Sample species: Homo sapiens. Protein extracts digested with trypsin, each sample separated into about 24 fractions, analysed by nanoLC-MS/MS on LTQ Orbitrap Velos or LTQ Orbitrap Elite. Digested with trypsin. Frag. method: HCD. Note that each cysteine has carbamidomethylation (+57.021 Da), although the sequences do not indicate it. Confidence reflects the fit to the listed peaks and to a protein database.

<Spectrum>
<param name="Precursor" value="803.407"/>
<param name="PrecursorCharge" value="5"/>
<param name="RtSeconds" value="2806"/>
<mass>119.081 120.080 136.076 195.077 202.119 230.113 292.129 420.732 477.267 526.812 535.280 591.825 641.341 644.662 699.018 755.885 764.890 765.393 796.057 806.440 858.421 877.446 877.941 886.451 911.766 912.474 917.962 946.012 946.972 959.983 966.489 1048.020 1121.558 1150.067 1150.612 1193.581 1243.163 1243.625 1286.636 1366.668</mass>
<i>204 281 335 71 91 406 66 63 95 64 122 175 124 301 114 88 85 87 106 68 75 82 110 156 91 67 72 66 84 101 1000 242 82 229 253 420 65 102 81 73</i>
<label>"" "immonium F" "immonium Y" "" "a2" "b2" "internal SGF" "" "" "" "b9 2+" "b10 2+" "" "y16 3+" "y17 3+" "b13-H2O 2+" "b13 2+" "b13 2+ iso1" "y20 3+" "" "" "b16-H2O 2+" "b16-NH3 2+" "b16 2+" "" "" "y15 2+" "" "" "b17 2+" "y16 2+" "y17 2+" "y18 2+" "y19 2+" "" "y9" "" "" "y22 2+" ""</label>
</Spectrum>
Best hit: TQPLQHHNLLVCSVSGFYPGSIEVRWFRNGQEEK
Conf.: highly likely
Mods: only the fixed ones | Explained intensity: 76% | Protein match: HLA class II histocompatibility antigen, DR beta 3 chain (HLA-DRB3, P79483) | Measured neutral mass: 4011.999 Da